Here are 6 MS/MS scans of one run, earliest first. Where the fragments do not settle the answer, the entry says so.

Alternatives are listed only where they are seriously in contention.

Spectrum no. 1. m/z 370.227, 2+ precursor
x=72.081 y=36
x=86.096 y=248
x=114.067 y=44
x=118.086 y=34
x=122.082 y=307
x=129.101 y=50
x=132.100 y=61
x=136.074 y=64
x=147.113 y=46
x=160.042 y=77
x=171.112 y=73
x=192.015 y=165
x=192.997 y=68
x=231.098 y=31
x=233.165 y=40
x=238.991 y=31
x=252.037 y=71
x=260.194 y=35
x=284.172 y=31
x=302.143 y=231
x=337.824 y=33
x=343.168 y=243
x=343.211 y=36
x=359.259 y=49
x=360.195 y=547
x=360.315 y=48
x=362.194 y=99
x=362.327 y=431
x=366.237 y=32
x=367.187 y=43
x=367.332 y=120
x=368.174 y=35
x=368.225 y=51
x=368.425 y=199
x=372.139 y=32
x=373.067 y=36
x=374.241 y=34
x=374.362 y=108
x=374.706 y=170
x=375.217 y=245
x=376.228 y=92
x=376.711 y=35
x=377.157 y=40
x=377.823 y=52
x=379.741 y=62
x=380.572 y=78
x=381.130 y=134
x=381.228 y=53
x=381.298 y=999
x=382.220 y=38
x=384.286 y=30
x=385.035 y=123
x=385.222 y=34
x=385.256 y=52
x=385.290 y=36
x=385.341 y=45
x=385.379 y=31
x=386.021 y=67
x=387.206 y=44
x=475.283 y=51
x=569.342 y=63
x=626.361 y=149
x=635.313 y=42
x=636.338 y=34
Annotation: 147.11: y1 +K, 284.17: y2 +H, 385.22: y3 +T, 569.34: y5 +AL, 626.36: y6 +G, 171.11: b2 +IG, 129.10: y1-18, 86.10: immonium L/I
Ranking:
- IGALTHK, probability 90%
Modifications: none
Formula: C33H58N10O9
Intensity explained: 10%
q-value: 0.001

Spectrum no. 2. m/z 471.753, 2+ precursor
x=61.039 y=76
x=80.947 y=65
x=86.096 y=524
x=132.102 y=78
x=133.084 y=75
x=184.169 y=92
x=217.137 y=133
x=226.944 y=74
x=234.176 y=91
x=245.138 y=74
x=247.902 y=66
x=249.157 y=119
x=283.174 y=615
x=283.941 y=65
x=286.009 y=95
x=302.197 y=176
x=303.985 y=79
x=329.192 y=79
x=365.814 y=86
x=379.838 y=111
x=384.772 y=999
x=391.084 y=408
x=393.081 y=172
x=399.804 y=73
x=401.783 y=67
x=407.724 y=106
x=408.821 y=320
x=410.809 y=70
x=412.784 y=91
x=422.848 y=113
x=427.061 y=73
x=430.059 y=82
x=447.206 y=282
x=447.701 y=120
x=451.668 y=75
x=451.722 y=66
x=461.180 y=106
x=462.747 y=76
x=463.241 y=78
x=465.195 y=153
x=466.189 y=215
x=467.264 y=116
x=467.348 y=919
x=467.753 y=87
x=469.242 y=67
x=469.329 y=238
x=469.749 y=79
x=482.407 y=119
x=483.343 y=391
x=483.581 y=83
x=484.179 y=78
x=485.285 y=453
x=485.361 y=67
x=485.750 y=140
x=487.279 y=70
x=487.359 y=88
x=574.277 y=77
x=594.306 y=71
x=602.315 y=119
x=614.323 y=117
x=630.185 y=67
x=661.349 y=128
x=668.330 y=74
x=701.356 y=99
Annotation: 329.19: y3 +GPR, 701.36: y7, 407.72: y8^2+ +L, 614.32: b7, 462.75: precursor-18^2+, 463.24: precursor-17^2+, 86.10: immonium L/I
Ranking:
- AGLSGEVGPR, probability 85%
Modifications: none
Formula: C39H67N13O14
Intensity explained: 11%
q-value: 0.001

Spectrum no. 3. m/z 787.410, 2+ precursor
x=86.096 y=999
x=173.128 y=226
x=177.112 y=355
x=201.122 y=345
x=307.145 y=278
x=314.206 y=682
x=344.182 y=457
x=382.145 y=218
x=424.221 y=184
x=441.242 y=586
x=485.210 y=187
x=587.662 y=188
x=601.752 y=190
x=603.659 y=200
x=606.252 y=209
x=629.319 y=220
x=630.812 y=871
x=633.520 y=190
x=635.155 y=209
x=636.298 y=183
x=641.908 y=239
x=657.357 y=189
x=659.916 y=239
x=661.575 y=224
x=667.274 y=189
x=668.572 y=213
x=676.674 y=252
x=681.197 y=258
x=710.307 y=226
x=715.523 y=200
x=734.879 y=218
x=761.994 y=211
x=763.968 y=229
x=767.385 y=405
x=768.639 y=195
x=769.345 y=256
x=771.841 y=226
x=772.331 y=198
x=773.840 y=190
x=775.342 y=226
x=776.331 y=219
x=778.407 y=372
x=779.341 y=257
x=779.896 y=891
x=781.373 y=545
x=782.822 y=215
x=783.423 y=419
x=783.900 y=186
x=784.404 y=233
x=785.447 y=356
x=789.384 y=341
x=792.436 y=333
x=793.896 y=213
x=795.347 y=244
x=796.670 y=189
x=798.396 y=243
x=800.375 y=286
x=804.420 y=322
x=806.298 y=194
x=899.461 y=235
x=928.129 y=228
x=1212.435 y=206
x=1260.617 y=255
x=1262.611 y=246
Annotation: 307.15: y2 +C(cam)K, 606.25: y5 +SPD, 1260.62: y11, 630.81: y11^2+, 201.12: b2 +SI, 314.21: b3 +I, 734.88: y13-18^2+, 173.13: a2, 778.41: precursor-18^2+, 86.10: immonium L/I
Ranking:
- SIIPAIVHHSPDC(cam)K, probability 85%
Modifications: carbamidomethylation on C13
Formula: C69H112N20O20S
Intensity explained: 24%
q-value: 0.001

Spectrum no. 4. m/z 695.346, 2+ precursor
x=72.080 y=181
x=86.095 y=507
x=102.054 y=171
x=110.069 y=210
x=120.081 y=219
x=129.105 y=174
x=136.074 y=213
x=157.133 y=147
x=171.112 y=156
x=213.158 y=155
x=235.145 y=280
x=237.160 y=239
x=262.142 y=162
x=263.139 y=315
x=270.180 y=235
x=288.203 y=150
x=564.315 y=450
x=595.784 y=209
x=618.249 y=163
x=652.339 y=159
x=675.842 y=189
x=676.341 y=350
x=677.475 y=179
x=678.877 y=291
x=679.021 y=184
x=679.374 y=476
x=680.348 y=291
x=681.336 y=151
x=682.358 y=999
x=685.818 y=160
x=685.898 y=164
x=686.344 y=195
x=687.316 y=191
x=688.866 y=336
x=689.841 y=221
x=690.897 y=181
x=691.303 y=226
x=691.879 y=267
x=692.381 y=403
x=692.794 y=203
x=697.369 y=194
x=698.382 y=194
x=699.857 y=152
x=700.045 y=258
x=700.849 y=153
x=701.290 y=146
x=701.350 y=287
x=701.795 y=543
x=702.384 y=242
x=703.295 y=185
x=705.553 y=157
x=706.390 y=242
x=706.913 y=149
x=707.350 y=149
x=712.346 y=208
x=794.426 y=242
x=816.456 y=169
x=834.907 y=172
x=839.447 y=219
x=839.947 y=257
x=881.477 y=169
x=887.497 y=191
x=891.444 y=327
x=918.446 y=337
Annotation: 918.45: y8, 157.13: a2, 686.34: precursor-18^2+, 86.10: immonium L/I, 102.05: immonium E
Ranking:
- LAASEPGWLTC(cam)GK, probability 60%

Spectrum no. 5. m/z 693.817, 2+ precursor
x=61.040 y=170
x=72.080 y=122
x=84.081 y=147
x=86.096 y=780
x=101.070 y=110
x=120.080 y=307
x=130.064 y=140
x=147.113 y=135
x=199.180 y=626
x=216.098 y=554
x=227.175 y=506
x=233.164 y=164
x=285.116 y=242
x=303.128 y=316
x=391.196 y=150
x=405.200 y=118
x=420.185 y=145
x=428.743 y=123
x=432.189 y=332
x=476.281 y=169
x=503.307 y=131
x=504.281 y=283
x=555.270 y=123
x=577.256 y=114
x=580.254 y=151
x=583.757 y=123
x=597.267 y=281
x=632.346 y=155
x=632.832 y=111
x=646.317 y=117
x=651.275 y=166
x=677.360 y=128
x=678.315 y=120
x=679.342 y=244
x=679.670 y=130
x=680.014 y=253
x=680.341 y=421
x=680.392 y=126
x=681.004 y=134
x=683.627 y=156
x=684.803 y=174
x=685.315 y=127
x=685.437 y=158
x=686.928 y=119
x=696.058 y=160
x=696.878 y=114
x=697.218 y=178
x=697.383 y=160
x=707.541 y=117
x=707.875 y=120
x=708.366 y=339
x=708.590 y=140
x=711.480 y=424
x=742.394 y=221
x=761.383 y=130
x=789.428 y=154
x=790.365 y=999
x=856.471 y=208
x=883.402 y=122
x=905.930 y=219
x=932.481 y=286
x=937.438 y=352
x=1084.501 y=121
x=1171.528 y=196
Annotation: 790.37: y6, 937.44: y7 +F, 1084.50: y8 +F, 1171.53: y9 +S, 216.10: b2 +TN, 303.13: b3 +S, 597.27: b5 +FF, 285.12: b3-18, 432.19: b4-18, 684.80: precursor-18^2+, 120.08: immonium F
Ranking:
- TNSFFPWC(cam)ATR, probability 90%
Modifications: carbamidomethylation on C8
Formula: C63H87N17O17S
Intensity explained: 27%
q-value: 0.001

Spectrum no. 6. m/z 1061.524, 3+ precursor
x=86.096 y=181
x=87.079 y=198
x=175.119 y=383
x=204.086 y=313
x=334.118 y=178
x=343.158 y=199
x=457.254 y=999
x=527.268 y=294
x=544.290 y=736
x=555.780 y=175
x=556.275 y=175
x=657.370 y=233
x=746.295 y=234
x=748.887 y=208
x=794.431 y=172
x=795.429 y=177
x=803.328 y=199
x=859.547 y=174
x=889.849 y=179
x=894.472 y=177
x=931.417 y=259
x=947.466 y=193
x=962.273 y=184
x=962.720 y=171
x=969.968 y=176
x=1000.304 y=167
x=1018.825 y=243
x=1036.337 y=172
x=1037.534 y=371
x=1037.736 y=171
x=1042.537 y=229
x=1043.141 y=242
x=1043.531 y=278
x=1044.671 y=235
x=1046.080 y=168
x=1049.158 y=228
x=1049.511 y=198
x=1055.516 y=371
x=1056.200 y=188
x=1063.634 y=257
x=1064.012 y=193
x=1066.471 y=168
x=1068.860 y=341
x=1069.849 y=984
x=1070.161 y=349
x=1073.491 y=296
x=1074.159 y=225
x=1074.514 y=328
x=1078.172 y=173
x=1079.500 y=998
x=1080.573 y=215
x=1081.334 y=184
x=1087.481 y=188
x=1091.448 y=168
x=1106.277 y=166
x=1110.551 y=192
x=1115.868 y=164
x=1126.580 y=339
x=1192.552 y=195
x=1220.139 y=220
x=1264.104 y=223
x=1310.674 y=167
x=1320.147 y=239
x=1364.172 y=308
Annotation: 175.12: y1 +R, 457.25: y4 +PAN, 544.29: y5 +S, 657.37: y6 +I, 794.43: y7 +H, 527.27: y9^2+ +C(cam)V, 1110.55: y10 +G, 555.78: y10^2+, 1310.67: y12 +SL, 748.89: y14^2+ +SV, 1126.58: y21^2+, 343.16: b4, 746.30: b7 +C(cam)GW, 803.33: b8 +G, 931.42: b9 +K, 1320.15: b25^2+, 1055.52: precursor-18^3+, 86.10: immonium L/I, 795.43: y7 M+1
Ranking:
- GAVDC(cam)GWGKPISESLESVSLGC(cam)VHISPANR, probability 90%
Modifications: carbamidomethylation on C5 and carbamidomethylation on C22
Formula: C135H216N40O45S2
Intensity explained: 34%
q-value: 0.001

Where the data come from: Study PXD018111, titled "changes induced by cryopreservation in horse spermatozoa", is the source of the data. The sample was obtained from Equus caballus. The study examines how cryopreservation changes the proteome of stallion spermatozoa. It uses a split-sample design: each ejaculate was divided into a fresh aliquot and a frozen-thawed aliquot. Samples were pooled per stallion before LC-MS/MS proteomics. Protease: trypsin. Fragmented by CID.